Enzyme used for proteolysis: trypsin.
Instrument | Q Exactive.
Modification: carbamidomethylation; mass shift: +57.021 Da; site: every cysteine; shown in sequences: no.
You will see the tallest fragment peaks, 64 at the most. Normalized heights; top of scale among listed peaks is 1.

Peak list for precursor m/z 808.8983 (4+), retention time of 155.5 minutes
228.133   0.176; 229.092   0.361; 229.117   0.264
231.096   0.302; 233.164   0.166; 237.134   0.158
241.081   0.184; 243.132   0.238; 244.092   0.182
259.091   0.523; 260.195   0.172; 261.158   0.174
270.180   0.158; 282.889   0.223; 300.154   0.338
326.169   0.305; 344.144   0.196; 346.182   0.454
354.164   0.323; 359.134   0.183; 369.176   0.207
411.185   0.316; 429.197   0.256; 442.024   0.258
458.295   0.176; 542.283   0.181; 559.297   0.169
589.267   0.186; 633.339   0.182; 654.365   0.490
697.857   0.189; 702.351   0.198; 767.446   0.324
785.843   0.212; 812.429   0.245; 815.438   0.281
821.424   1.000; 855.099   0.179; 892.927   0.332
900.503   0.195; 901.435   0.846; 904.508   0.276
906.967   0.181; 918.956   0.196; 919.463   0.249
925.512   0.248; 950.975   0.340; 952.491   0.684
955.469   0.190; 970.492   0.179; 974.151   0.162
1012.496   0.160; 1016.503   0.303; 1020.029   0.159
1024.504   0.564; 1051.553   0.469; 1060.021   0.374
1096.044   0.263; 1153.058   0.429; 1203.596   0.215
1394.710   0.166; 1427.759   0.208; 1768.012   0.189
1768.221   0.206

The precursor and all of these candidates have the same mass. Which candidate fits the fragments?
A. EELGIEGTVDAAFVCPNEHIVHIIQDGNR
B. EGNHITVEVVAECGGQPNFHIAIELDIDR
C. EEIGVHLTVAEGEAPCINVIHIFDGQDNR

Option A.

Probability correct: 99%
Identified fragments: 231.096 = a2; 237.134 = int VH; 241.081 = b2-H2O; 243.132 = int EL; 244.092 = int NE; 259.091 = b2; 300.154 = int ELG; 346.182 = y3; 354.164 = b3-H2O; 411.185 = b4-H2O; 429.197 = b4; 542.283 = b5; 589.267 = y5; 702.351 = y6; 812.429 = y14-H2O^2; 815.438 = y7; 821.424 = y14^2; 892.927 = y15-NH3^2; 901.435 = y15^2; 950.975 = y16^2; 952.491 = y8; 1024.504 = y17^2; 1051.553 = y9; 1060.021 = y18^2; 1153.058 = y20^2